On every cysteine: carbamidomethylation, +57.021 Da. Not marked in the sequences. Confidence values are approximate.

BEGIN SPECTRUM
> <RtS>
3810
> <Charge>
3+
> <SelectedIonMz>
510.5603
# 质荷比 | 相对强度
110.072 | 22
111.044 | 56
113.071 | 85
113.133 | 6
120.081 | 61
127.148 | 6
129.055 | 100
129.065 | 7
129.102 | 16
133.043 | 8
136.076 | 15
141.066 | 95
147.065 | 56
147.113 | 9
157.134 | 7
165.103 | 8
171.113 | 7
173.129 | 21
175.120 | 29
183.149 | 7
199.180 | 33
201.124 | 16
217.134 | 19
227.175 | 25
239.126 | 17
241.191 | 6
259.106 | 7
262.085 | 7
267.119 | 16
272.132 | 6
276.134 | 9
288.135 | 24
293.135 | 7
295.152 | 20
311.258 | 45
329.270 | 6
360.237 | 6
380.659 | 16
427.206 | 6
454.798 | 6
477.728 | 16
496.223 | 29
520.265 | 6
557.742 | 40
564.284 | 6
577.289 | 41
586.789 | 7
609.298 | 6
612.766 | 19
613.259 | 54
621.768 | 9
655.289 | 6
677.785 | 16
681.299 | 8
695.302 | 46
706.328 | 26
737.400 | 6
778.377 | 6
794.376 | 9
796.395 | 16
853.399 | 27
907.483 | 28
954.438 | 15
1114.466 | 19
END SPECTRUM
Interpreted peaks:
  175.120 y1 +R
  360.237 y3 +GK
  520.265 y4 +C
  577.289 y5 +G
  706.328 y6 +E
  853.399 y7 +F
  427.206 y7^2
  954.438 y8 +T
  477.728 y8^2
  1114.466 y9 +C
  557.742 y9^2
  621.768 y10^2 +Q
  695.302 y11^2 +F
  141.066 b1 +[+43.0058]-P
  288.135 b2 +F
  612.766 y10-H2O^2
  613.259 y10-NH3^2
  113.071 a1
  262.085 CT internal
  276.134 FQ internal
  120.081 imm. F
  133.043 imm. C(cam)
Candidates, best first:
* [+43.0058]-PFQCTFEGCGKR (prob. 99%)
Mods: carbamylation on the N-terminus
Calculated mass: 1528.6551 Da

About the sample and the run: The sample was taken from Homo sapiens. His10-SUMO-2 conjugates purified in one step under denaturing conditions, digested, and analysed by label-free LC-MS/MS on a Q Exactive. Sample conditions: strain: U2OS; extract: His10-SUMO-2 conjugate purification (denaturing). Digestion protease: trypsin. Ion dissociation was performed by HCD.